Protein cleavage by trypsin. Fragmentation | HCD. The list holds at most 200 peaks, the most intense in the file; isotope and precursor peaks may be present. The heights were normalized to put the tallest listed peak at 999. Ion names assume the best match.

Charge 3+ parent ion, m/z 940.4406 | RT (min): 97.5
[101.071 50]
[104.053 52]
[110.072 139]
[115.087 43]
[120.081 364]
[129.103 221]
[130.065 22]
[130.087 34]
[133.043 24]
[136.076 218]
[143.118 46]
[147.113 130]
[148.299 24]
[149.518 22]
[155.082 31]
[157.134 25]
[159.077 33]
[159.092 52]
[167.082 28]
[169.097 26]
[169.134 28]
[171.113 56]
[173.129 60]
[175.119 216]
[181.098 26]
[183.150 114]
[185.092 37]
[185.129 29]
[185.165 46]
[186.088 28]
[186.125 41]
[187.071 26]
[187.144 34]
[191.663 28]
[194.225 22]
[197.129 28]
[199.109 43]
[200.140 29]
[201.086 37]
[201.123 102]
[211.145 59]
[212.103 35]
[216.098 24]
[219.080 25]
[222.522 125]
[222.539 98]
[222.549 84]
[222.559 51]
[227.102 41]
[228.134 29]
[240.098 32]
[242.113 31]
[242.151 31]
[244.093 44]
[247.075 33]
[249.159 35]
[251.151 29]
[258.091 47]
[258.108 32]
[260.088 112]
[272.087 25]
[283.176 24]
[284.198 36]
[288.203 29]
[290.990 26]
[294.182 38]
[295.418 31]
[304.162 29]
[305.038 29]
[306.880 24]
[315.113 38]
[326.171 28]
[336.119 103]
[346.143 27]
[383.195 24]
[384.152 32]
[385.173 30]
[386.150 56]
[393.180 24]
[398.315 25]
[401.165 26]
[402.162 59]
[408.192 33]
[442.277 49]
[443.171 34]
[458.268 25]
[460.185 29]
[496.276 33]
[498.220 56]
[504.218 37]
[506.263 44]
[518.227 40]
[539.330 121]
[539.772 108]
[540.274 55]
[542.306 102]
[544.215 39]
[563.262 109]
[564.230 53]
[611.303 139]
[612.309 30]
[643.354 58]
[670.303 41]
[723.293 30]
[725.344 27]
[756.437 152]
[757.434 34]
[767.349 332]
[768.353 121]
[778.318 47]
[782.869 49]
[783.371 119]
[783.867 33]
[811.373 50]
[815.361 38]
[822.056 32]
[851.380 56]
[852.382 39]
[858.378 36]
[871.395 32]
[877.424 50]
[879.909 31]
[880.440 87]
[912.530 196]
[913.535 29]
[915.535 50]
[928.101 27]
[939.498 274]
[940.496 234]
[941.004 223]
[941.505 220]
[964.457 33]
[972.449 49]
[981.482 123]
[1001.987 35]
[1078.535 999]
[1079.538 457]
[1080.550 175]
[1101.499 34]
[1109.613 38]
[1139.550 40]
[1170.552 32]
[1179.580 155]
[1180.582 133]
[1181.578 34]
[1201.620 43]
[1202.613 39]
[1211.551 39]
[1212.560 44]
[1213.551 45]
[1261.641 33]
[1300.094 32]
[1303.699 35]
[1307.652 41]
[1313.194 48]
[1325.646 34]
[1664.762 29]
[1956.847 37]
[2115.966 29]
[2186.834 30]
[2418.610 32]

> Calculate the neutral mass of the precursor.
In daltons, 2818.300, from (m/z − 1.00728) × 3.

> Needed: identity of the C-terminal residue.
It is arginine (R).

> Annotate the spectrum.
1078.54 y9+; 1079.54 y9+ isotope; 120.08 Imm-F; 767.35 y6+; 136.08 Imm-Y; 175.12 y1+; 1080.55 y9+ 2nd isotope; 1179.58 y10+; 1180.58 y10+ isotope; 981.48 y8+; 768.35 y6+ isotope; 563.26 y4+; 539.77 y9++; 336.12 b3+; 880.44 y7+; 386.15 int PC[Carbamidomethyl]Q; 851.38 b8+; 540.27 y9++ isotope; 564.23 b5+; 101.07 Imm-Q; 811.37 y14++; 782.87 y13++; 1307.65 y11+; 852.38 b8+ isotope; 315.11 int GPC[Carbamidomethyl]; 443.17 int GPC[Carbamidomethyl]Q; 1181.58 y10+ 2nd isotope; 964.46 b9+; 304.16 y2+; 725.34 y12-H2O++; 401.17 int GDLD; 133.04 Imm-C(cam)

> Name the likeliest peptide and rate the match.
YGDLDSSLISFGPC[Carbamidomethyl]QTPTLGFC[Carbamidomethyl]VER
How sure: 0.99

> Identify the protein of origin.
DNA topoisomerase 3-beta-1 (TOP3B, O95985), residues 204 to 228.

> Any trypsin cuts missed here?
None were missed.

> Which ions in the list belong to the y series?
y1, y2, y4, y6, y7, y8, y9, y10, y11, y13 and y14.